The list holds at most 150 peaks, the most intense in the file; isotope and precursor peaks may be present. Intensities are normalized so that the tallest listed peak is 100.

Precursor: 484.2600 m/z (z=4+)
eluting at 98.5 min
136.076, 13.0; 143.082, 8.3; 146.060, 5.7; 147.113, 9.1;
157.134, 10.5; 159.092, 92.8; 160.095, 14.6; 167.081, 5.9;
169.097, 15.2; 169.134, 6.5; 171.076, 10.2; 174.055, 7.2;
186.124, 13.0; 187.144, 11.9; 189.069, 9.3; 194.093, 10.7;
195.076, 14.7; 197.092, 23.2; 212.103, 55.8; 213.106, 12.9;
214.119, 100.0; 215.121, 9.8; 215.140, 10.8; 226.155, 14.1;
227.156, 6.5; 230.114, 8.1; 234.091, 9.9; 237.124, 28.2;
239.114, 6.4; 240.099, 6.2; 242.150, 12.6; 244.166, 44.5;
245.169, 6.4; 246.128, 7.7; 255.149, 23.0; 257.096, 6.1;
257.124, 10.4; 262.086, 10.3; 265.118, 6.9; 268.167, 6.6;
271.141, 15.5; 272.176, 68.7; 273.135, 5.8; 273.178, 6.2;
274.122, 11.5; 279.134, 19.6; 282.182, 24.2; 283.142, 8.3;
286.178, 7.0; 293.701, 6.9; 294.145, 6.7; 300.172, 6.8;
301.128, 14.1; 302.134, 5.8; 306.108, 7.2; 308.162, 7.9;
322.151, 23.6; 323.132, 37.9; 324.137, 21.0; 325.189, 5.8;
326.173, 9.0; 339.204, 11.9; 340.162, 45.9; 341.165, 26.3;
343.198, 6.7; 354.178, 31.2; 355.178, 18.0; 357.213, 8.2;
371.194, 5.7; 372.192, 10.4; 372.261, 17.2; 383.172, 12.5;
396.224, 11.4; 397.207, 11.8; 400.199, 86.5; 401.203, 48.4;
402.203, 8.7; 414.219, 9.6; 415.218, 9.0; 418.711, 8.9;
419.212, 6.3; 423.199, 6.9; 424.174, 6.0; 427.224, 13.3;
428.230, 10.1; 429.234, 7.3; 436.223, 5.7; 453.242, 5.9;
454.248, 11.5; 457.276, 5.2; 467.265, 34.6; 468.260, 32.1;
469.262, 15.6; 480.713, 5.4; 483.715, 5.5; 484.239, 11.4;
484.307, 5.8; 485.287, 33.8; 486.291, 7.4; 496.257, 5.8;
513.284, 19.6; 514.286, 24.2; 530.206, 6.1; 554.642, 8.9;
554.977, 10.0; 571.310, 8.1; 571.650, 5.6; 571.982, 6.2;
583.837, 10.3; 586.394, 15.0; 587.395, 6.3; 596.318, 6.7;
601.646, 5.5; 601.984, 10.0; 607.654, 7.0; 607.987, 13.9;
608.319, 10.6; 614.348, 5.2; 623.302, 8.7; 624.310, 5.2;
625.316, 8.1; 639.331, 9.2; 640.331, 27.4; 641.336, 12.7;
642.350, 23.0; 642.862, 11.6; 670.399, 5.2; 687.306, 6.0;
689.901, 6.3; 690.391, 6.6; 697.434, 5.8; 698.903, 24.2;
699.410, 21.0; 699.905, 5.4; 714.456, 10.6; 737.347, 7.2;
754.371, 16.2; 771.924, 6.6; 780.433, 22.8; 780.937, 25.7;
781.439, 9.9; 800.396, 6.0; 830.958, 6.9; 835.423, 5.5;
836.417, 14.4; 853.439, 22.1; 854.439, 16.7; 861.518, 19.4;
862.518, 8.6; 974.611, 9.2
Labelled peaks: y1 (147.113) | y2 (244.166) | y3 (372.261) | y5 (586.394) | y5^2 (293.701) | y6 (714.456) | y7 (861.518) | y8 (974.611) | y11^2 (698.903) | y12^2 (780.433) | y13^2 (830.958) | y14^3 (607.654) | b2 (274.122) | b7^2 (480.713) | y2-18 (226.155) | y11-18^2 (689.901) | y11-17^2 (690.391) | y12-17^2 (771.924) | a2 (246.128) | immonium Y (136.076) | y2 M+1 (245.169) | y5 M+1 (587.395) | y14^3 M+1 (607.987) | y14^3 M+2 (608.319) | y11^2 M+1 (699.410) | y11^2 M+2 (699.905) | y12^2 M+1 (780.937) | y12^2 M+2 (781.439) | y7 M+1 (862.518)
What it could be:
1. IC(cam)TYIDH(cam)LFQTIKPK | 50%
2. IC(cam)TYID(cam)HLFQTIKPK | 25%
The peaks do not settle the modification site.
Observed mass: 1933.011 Da

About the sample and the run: Organism: Saccharomyces cerevisiae. Sample details: treatment: anti-FLAG pull-down (bait Xrn1-FLAG); extract: SDS-PAGE in-gel tryptic digest. The protease used was trypsin. Mass spectrometer: Q Exactive. Fragmentation method: HCD.